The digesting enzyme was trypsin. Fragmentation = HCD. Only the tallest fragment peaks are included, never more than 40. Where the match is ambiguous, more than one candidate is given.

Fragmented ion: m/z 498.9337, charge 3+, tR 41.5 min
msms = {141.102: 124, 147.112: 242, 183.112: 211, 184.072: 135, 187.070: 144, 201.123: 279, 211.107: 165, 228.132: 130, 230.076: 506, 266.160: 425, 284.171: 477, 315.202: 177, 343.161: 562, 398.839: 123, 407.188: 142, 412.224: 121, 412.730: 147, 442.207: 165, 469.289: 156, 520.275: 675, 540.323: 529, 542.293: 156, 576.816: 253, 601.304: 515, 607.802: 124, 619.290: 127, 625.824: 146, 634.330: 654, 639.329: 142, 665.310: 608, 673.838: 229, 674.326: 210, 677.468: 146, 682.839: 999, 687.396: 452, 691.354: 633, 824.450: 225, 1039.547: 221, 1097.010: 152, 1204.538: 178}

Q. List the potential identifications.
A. INDLTNHFAK[Carbamidomethyl]HK
Estimated probability: 90%
Next best: none in contention

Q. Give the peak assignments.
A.
y_1 147.112
b_2-NH3 211.107
b_2 228.132
internal ND 230.076
y_2-H2O 266.160
y_2 284.171
b_3 343.161
y_6++ 412.730
y_3 469.289
y_8++ 520.275
y_4 540.323
y_9++ 576.816
y_10-NH3++ 625.824
y_10++ 634.330
y_11-NH3++ 682.839
y_5 687.396
y_11++ 691.354
y_6 824.450
y_8 1039.547

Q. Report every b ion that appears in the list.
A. b2 and b3.

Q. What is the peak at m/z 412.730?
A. The identity of the m/z 412.730 peak is y_6++: the last 6 residues (HFAKHK), charge 2+.

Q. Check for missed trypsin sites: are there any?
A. No missed sites.